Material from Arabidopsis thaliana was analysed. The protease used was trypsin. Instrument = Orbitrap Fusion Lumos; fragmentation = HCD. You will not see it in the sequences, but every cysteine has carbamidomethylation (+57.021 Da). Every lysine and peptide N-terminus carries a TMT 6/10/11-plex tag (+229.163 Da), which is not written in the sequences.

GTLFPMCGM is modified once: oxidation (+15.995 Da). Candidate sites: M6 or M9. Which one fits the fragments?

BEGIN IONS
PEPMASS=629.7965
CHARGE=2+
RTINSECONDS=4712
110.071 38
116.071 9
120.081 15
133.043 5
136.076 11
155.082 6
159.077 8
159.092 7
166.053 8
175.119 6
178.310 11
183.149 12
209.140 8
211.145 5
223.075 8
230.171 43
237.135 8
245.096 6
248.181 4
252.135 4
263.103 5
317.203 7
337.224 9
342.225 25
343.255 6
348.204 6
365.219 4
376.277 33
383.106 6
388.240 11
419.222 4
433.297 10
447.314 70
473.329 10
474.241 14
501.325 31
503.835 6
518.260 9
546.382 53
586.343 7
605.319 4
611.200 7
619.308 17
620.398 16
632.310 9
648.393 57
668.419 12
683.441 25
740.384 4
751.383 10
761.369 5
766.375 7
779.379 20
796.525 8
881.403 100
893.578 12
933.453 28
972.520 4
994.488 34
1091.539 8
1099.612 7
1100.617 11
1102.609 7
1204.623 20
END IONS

Judged by y1+ at 166.053, y2+ at 223.075 and y3+ at 383.106, the fit is to M9 and not to M6. Localized to M9: GTLFPMCGM[+15.9949].

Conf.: 98%
Assignments: 166.053 (y1+) | 223.075 (y2+) | 383.106 (y3+) | 611.200 (y5+) | 388.240 (b2+) | 501.325 (b3+) | 648.393 (b4+) | 159.077 (y2-CH4SO+) | 473.329 (a3+) | 620.398 (a4+) | 120.081 (F immonium) | 133.043 (C(cam) immonium) | 230.171 (intact tag)